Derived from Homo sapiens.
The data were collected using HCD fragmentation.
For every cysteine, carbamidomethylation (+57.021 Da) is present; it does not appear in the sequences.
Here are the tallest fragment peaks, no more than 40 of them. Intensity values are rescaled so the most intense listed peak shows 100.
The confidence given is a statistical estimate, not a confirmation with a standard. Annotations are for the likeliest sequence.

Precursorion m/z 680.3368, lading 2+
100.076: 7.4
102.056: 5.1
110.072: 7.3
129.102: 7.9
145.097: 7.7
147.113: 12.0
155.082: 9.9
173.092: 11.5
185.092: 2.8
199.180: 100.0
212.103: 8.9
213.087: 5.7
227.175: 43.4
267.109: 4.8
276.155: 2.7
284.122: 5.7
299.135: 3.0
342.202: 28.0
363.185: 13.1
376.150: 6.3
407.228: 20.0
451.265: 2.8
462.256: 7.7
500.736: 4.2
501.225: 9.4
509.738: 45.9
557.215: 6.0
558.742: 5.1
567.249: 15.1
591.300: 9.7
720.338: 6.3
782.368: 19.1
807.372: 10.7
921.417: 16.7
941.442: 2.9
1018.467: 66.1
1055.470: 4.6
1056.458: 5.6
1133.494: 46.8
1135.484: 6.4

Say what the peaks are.
102.056 -> imm(E), 129.102 -> y1-18, 147.113 -> y1, 185.092 -> internal DP-28, 199.180 -> a2, 212.103 -> internal PN, 213.087 -> internal DP, 227.175 -> b2, 276.155 -> y2, 299.135 -> internal PNS, 342.202 -> b3, 363.185 -> y3, 462.256 -> y4, 500.736 -> y9-18^2+, 501.225 -> y9-17^2+, 509.738 -> y9^2+, 558.742 -> y10-17^2+, 567.249 -> y10^2+, 591.300 -> y5, 720.338 -> y6, 807.372 -> y7, 921.417 -> y8, 1018.467 -> y9, 1133.494 -> y10

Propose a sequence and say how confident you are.
LLDPNSEEVSEK
Match confidence: confident

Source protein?
SWI/SNF-related matrix-associated actin-dependent regulator of chromatin subfamily A member 2 (SMARCA2, P51531), residues 661 to 672.

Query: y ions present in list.
y1, y2, y3, y4, y5, y6, y7, y8, y9 and y10.

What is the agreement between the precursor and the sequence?
Calc. m/z 680.3355, error +1.8 ppm.

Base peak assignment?
Peak m/z 199.180 -> a2: the first 2 residues (LL), charge 1+, minus CO.